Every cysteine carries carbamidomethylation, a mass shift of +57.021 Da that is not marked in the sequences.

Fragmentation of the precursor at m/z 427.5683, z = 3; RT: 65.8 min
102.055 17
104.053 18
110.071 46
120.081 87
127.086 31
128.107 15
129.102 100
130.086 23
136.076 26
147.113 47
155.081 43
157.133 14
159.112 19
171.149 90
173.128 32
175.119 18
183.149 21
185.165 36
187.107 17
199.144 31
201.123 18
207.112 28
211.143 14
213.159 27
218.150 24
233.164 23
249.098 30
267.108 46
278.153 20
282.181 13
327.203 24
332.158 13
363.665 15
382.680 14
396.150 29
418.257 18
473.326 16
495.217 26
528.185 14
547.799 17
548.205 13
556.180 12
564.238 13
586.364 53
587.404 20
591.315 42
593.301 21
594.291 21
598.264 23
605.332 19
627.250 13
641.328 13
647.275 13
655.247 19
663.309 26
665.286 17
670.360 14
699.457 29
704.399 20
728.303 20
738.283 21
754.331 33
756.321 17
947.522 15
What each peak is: 147.113 y1; 278.153 y2; 605.332 y5; 704.399 y6; 947.522 y8; 547.799 y9 2+; 591.315 y10 2+; 187.107 b2; 129.102 y1-H2O; 130.086 y1-NH3; 159.112 a2; 102.055 Imm-E; 104.053 Imm-M; 120.081 Imm-F
Candidate: VSFDKVVEVMK, 0.99
Modifications: none
Precursor error: -1.2 ppm
Bond coverage: 7 of 10
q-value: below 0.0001
Measured neutral mass: 1279.683 Da
Order taken from the database: D4-K5, V7-V9

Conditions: Digest: trypsin. Precursors were fragmented using HCD; instrument: Orbitrap Exploris 480.